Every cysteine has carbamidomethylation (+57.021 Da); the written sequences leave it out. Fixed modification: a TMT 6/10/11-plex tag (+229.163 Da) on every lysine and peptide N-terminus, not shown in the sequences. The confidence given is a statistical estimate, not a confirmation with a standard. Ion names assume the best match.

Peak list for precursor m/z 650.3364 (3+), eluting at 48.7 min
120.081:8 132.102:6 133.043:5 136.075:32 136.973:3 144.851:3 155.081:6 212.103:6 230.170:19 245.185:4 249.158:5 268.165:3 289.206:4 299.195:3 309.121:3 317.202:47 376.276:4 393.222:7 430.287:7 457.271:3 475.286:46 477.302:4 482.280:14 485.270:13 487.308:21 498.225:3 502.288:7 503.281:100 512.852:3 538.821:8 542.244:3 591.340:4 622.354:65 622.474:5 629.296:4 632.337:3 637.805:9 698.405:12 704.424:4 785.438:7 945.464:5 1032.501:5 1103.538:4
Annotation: y1 132.10, C(cam) immonium 133.04, Y immonium 136.08, int GPG 212.10, whole tag 230.17, y2 245.19, int LGP 268.17, a1 289.21, b1 317.20, b2 430.29, b3 487.31, b5 698.41, b6 785.44, b7 945.46, b8 1032.50, b9 1103.54
Peptide matches:
* SLGPNSCSANGPGLYLI 99%
Elemental formula: C82[13C]4H138N21[15N]O27S | Calculated monoisotopic mass: 1947.9927 Da | Explained intensity: 36% | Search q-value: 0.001 | Taxon: Homo sapiens | Residues whose order the peaks leave open: P4-N5, N10-Y15

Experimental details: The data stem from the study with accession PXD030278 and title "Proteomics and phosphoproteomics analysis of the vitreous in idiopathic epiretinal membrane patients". The sample originates from Homo sapiens. Enzyme: trypsin. Acquisition details: instrument Orbitrap Exploris 480, fragmentation HCD.